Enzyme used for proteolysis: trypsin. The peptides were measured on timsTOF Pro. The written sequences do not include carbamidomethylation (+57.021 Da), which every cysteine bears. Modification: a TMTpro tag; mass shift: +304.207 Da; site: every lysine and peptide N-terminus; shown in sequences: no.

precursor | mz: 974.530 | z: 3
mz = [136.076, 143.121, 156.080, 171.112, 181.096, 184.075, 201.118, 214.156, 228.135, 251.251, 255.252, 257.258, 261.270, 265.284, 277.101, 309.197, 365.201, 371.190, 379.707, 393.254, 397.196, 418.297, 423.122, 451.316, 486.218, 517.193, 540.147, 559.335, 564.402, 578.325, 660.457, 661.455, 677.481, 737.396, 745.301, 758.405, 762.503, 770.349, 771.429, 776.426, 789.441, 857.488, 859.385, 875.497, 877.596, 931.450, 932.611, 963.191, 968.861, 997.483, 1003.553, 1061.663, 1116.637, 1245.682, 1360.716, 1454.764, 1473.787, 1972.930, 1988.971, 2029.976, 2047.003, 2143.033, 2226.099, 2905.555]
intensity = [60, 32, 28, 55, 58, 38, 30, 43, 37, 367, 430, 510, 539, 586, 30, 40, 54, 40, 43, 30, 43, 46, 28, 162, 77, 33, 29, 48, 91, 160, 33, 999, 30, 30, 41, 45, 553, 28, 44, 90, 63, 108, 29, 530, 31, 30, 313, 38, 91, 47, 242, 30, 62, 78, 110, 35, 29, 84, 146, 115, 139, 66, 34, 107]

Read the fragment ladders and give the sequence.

Precursor m/z 974.530, charge 3+, neutral mass 2920.568 Da.

y series, read from the C-terminus, beginning at water plus a proton (19.018):
y1 451.316: +432.298 = K(+304.21)
y2 564.402: +113.086 = L/I
y3 661.455: +97.053 = P
y4 762.503: +101.048 = T
y6 932.611: +170.108 = perhaps A + V, or G + L/I (order unknown)
Mass difference, last y ion to MH+: 1988.96 = a gap, left open

b ladder (N-terminus first), start = proton (1.007):
b1 418.297: +417.290 = L/I with the terminal +304.21
b2 578.325: +160.028 = C(+57.02)
b4 776.426: +198.101 = perhaps P + T (order unknown)
b5 875.497: +99.071 = V
b6 1003.553: +128.056 = Q
b7 1116.637: +113.084 = L/I
b8 1245.682: +129.045 = E
b9 1360.716: +115.034 = D
b10 1473.787: +113.071 = L/I
b ion 2047.003: +573.216 = a gap, left open

Joining the ladders at b 1473.787 and y 932.611: 516.18 = a gap, left open
Joining the ladders at b 2047.003 and y 932.611: 57.03 = G
Joining the ladders at b 2047.003 and y 762.503: 113.08 = L/I

These singly charged ions give only part of the sequence: LC[198.101]VQLEDL[516.18]GLTPLK. Mass does not tell L from I, so L stands for either.

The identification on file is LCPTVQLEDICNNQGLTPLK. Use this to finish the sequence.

The gap of 198.101 is PT, calculated 198.100.
The gap of 516.18 is C(cam)NNQ, calculated 516.175.
The whole peptide comes to 2920.565 Da, against 2920.568 measured.

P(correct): 0.99
Peaks accounted for:
y3 661.46
y4 762.50
b5 875.50
y6 932.61
b6 1003.55
y1 451.32
b2 578.33
b15 2047.00
b15-NH3 2029.98
b9 1360.72
b5-H2O 857.49
precursor-NH3³⁺ 968.86
y2 564.40
b4 776.43
b14-NH3 1972.93
b8 1245.68
int. QLED 486.22
b16-NH3 2143.03
b7 1116.64
int. GL 171.11
b1 418.30
int. QLE 371.19
int. VQ 228.14
b10 1473.79